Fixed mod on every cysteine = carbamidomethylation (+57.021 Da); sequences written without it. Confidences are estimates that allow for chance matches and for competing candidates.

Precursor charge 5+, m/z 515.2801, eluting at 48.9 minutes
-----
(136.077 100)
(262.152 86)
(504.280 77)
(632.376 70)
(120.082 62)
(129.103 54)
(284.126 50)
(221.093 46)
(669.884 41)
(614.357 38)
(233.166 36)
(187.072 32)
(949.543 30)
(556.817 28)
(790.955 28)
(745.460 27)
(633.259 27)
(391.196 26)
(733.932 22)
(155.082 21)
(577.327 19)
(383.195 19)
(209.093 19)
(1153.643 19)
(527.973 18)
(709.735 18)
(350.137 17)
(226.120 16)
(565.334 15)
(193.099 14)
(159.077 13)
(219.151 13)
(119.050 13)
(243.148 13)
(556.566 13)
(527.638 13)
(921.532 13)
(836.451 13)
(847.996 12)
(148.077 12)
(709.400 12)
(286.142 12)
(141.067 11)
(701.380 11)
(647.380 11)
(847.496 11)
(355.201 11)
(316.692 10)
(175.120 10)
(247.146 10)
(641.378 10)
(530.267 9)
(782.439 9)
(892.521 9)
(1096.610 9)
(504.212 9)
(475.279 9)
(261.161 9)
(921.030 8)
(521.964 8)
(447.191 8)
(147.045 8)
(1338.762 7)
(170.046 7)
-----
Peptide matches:
- YGEPGEVFINKGKGFGFIKLESR, 99%
Mods: none; Molecular formula: C120H182N30O33; Calculated monoisotopic mass: 2571.3486 Da; Precursor mass error: +6.0 ppm; Intensity explained: 81%; Protein: Splicing factor, proline- and glutamine-rich (SFPQ, P23246); Location: 320-342; Organism: Homo sapiens
Marked peaks:
136.077  imm. Y
262.152  y2+
504.280  y4+
632.376  y5+
120.082  imm. F
284.126  int(GEP)
221.093  b2+
669.884  y12++
614.357  y16+++
233.166  int(FI-CO)
187.072  int(GE)
790.955  y14++
745.460  y6+
633.259  b6+
391.196  y3+
733.932  y13++
155.082  int(PG)
577.327  y10++
383.195  int(PGEV)
1153.643  y10+
527.973  y14+++ 13C
709.735  y19+++ 13C
350.137  b3+
565.334  y15+++
193.099  a2+
159.077  int(GE-CO)
219.151  int(VF-CO)
243.148  int(NK)
527.638  y14+++
921.532  y16++ 13C
847.996  y15++ 13C
709.400  y19+++
286.142  int(GEV)
647.380  y17+++
847.496  y15++
316.692  y5++
175.120  y1+
247.146  int(VF)
641.378  y11++
530.267  int(PGEVF)
782.439  y14-NH3++
504.212  b5+
475.279  y8++
261.161  int(FI)
921.030  y16++
447.191  b4+
1338.762  y12+

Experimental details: Source organism: Homo sapiens. Digested with trypsin. MS/MS fragmentation: HCD.